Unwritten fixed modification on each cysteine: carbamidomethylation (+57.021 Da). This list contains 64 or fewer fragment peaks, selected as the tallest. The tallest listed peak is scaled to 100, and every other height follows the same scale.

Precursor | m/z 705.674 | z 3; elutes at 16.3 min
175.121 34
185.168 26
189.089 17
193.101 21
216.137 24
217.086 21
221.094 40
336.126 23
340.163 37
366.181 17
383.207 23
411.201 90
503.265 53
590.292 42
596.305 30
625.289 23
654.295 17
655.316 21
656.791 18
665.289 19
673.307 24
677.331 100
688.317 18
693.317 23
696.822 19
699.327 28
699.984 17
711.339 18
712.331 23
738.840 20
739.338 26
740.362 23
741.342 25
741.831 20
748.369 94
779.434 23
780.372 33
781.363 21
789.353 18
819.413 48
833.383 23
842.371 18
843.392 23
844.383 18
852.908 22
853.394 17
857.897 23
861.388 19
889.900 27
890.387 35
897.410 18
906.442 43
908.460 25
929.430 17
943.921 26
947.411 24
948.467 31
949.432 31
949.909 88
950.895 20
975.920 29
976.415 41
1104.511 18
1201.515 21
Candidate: GGPGAAPGGASPASSSSAASSPSSGR
Assignment confidence: 0.90
Chemical formula: C83H135N29O36; Calculated mass: 2113.9625 Da; Neutral mass: 2114.000 Da; Residues the ladder does not order: G1-A5, P7-S11, P12-A13, P22-G25
Peak assignments:
175.121 34 y1
185.168 26 ?
189.089 17 ?
193.101 21 ?
216.137 24 ?
217.086 21 ?
221.094 40 ?
336.126 23 ?
340.163 37 b5
366.181 17 ?
383.207 23 a6
411.201 90 b6
503.265 53 y5
590.292 42 y6
596.305 30 ?
625.289 23 ?
654.295 17 ?
655.316 21 ?
656.791 18 ?
665.289 19 ?
673.307 24 ?
677.331 100 y7
688.317 18 ?
693.317 23 ?
696.822 19 ?
699.327 28 ?
699.984 17 ?
711.339 18 ?
712.331 23 ?
738.840 20 y17-NH3(2+)
739.338 26 y17-NH3(2+) iso1
740.362 23 ?
741.342 25 ?
741.831 20 ?
748.369 94 y8
779.434 23 ?
780.372 33 b11
781.363 21 ?
789.353 18 ?
819.413 48 y9
833.383 23 ?
842.371 18 ?
843.392 23 ?
844.383 18 y20-NH3(2+)
852.908 22 y20(2+)
853.394 17 ?
857.897 23 ?
861.388 19 ?
889.900 27 ?
890.387 35 ?
897.410 18 ?
906.442 43 y10
908.460 25 ?
929.430 17 ?
943.921 26 ?
947.411 24 ?
948.467 31 b13
949.432 31 ?
949.909 88 ?
950.895 20 ?
975.920 29 ?
976.415 41 ?
1104.511 18 b15-H2O
1201.515 21 ?

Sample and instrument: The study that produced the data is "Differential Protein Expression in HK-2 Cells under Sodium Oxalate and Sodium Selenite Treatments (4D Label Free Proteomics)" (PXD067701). The sample comes from Homo sapiens. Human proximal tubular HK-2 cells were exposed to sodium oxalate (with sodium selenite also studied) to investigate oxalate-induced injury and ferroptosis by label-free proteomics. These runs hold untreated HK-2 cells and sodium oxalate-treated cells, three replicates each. Recorded for this sample: strain: HK-2; material: cells. The enzyme used for digestion was trypsin. Instrument: Q Exactive (fragmentation by HCD).